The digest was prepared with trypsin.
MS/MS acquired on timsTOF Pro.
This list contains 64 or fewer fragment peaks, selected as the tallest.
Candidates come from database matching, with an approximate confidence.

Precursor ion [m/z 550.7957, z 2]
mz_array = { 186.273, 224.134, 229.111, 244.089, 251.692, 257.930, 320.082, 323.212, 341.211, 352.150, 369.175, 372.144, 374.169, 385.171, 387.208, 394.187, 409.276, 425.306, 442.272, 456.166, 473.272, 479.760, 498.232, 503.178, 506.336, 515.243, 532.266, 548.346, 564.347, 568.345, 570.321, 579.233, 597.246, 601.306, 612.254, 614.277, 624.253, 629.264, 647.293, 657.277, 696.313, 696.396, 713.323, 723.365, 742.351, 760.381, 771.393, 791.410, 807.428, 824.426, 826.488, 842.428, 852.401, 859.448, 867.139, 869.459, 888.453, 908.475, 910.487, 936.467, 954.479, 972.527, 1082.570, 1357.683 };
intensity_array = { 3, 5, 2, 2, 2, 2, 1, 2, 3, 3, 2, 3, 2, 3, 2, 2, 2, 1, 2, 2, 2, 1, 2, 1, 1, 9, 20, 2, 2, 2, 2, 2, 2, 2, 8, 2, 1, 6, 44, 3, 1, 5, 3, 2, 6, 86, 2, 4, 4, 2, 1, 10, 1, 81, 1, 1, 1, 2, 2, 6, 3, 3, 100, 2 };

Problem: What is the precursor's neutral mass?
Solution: Mass (neutral) 1099.577 Da, computed as (m/z − 1.00728) × 2.

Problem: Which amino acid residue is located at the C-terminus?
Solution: Lysine (K)

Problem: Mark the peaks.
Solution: 224.134: b2-H2O, 244.089: int DQ, 341.211: b3, 515.243: y4-NH3, 532.266: y4, 647.293: y5, 760.381: y6, 807.428: b7-H2O, 859.448: y7, 936.467: b8-H2O, 954.479: b8, 972.527: y8

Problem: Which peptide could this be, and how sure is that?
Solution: QLVLDQQEK - secure